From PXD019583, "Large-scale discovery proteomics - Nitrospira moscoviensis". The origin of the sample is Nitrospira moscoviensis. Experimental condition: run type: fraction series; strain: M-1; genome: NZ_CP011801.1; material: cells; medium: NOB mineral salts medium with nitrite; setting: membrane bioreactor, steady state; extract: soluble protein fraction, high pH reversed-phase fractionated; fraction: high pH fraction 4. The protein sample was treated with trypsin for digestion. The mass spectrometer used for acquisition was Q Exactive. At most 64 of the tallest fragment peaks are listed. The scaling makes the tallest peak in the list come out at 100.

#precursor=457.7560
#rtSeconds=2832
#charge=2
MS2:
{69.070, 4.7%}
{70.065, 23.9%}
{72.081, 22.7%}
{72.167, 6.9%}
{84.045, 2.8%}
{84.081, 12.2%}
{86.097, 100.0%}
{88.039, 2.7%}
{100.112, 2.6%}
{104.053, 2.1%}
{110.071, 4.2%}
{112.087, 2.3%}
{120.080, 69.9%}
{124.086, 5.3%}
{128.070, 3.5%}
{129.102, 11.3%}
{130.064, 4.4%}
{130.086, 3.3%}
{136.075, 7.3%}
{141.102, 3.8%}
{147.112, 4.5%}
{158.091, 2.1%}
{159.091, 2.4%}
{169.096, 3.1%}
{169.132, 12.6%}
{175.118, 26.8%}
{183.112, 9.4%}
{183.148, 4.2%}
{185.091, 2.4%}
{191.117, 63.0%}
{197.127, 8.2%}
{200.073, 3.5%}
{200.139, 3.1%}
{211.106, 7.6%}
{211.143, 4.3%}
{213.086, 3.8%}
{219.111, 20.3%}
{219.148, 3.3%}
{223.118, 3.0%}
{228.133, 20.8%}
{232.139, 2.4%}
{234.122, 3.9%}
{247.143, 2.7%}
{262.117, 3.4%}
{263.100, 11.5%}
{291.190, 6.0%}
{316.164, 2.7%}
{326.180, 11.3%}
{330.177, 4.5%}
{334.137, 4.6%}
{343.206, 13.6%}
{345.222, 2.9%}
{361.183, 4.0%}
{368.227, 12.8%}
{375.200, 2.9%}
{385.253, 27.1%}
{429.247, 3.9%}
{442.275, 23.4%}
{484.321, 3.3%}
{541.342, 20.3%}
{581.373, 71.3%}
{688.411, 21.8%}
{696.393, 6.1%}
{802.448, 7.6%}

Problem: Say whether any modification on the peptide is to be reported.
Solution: No reportable modification.

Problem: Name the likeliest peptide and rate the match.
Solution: AFDPVPLR (prob. 0.99)

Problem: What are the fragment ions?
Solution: immonium P 70.07 | immonium V 72.08 | immonium L/I 86.10 | immonium D 88.04 | immonium R-NH3 112.09 | immonium F 120.08 | y1-NH3 158.09 | int(PV-CO) 169.13 | y1 175.12 | int(PL-CO) 183.15 | int(DP-CO) 185.09 | a2 191.12 | int(PV) 197.13 | int(PL) 211.14 | int(DP) 213.09 | b2 219.11 | int(FD) 263.10 | y5^2 291.19 | b3 334.14 | y3-NH3 368.23 | y3 385.25 | y4 484.32 | y5 581.37 | y6 696.39
Apparently also in the isolation window: INFVVPAR, 2+, precursor 458.27. Ions: b2 228.13 | y3 343.21 | b3 375.20 | y4 442.28 | y5 541.34 | y6 688.41 | y7 802.45